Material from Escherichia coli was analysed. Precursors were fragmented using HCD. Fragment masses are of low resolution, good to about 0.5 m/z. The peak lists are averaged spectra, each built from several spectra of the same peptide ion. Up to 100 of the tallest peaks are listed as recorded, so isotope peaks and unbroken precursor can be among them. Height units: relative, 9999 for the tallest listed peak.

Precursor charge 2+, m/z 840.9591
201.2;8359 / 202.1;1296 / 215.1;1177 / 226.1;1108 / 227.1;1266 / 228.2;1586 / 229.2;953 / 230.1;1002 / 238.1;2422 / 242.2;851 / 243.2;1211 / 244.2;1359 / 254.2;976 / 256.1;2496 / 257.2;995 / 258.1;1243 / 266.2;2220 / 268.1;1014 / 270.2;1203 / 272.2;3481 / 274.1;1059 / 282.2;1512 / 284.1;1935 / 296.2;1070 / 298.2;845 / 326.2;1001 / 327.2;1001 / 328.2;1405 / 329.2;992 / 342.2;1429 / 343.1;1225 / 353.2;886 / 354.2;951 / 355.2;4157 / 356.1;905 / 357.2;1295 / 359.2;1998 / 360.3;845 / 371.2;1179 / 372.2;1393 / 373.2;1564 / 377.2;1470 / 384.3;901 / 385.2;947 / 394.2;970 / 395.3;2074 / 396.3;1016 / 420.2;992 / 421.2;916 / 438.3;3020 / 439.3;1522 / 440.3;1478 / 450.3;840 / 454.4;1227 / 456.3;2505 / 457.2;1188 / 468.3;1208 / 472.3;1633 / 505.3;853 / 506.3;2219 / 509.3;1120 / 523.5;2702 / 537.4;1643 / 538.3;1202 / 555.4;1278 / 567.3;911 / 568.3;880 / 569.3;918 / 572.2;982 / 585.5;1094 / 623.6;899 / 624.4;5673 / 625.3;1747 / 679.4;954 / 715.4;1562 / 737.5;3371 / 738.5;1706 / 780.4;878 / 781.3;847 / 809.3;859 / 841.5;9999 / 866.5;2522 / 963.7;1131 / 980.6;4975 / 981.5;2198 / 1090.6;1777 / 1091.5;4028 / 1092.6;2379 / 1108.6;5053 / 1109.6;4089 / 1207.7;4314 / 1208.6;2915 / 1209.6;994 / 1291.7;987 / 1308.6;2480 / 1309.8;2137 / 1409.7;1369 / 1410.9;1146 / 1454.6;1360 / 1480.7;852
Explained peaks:
* 201.2 = b(2)
* 624.4 = y(5)
* 1108.6 = y(9)
* 980.6 = y(8)
* 1207.7 = y(10)
* 355.2 = b(4)-H2O
* 1109.6 = y(9) isotope
* 272.2 = b(3)
* 737.5 = y(6)
* 1208.6 = y(10) isotope
* 523.5 = y(4)
* 866.5 = y(7)
* 456.3 = b(5)-H2O
* 1308.6 = y(11)
* 266.2 = y(2)
* 506.3 = y(4)-NH3
* 981.5 = y(8) isotope
* 1309.8 = y(11) isotope
* 395.3 = y(3)
* 625.3 = y(5) isotope
* 738.5 = y(6) isotope
* 373.2 = b(4)
* 1409.7 = y(12)
* 244.2 = a(3)
* 555.4 = b(6)-H2O
* 1410.9 = y(12) isotope
* 1291.7 = y(11)-NH3
* 254.2 = b(3)-H2O
* 356.1 = b(4)-H2O isotope
* 505.3 = y(4)-H2O
* 1480.7 = y(13)
Proposed peptide: SLATTVQNELTQEL(+6)K
ID confidence: very high
Theoretical neutral mass: 1679.9037 Da; Explained intensity: 46%; Bonds covered: 12 of 14